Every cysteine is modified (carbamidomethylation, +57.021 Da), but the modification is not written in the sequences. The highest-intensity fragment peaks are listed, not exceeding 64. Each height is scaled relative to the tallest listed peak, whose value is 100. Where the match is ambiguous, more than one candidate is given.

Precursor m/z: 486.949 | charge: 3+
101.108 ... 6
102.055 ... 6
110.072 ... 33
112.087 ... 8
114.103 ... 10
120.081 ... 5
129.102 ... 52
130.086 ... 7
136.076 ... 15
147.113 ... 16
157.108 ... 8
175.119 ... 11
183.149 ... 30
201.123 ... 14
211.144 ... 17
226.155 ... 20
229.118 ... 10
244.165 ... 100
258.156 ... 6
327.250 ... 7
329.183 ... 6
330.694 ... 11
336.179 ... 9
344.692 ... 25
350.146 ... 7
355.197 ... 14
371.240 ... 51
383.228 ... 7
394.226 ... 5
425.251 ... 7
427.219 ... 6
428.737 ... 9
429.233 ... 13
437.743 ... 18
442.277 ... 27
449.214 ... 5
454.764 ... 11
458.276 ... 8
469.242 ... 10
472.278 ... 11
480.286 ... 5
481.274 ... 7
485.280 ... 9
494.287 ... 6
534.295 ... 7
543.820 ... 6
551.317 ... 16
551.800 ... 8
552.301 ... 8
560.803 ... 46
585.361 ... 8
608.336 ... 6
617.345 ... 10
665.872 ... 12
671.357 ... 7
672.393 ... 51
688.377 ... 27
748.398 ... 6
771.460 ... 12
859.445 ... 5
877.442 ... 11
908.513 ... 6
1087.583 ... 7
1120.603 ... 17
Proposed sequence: KPLPDHVSIVEPK
Chance of being right: 0.99
PTMs: none
Molecular formula: C67H111N17O19
Monoisotopic mass: 1457.8242 Da
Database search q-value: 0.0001
Taxon: Homo sapiens
Labelled peaks: 101.108 [a(1)], 102.055 [immonium E], 110.072 [immonium H], 129.102 [y(1)-H2O], 130.086 [y(1)-NH3], 147.113 [y(1)], 183.149 [int(PL-CO)], 201.123 [int(SI)], 211.144 [int(PL)], 226.155 [b(2)], 229.118 [int(VE)], 244.165 [y(2)], 336.179 [b(6)-NH3++], 344.692 [b(6)++], 350.146 [int(PDH)], 355.197 [y(3)-H2O], 394.226 [b(7)++], 428.737 [b(8)-H2O++], 429.233 [b(8)-NH3++], 437.743 [b(8)++], 449.214 [int(PDHV)], 454.764 [y(8)++], 472.278 [y(4)], 481.274 [parent-NH3+++], 485.280 [b(9)-H2O++], 494.287 [b(9)++], 534.295 [b(5)-NH3], 543.820 [b(10)++], 551.317 [b(5)], 551.800 [y(10)-H2O++], 552.301 [y(10)-H2O++ iso1], 560.803 [y(10)++], 585.361 [y(5)], 608.336 [b(11)++], 617.345 [y(11)++], 665.872 [y(12)++], 671.357 [b(6)-NH3], 672.393 [y(6)], 688.377 [b(6)], 771.460 [y(7)], 908.513 [y(8)], 1120.603 [y(10)]

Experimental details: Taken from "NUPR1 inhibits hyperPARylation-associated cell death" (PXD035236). Sample organism: Homo sapiens. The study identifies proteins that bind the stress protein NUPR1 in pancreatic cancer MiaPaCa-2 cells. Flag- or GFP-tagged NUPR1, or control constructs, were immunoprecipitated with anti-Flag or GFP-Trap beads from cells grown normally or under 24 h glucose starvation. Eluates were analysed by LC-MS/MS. Experimental condition: strain: MiaPaCa-2; material: cell lysate immunoprecipitate; genotype: Flag-NUPR1 overexpression; treatment: glucose starvation; time: 24 h; extract: anti-Flag immunoprecipitation. The digesting enzyme was trypsin. Acquisition details: instrument Q Exactive Plus, fragmentation HCD.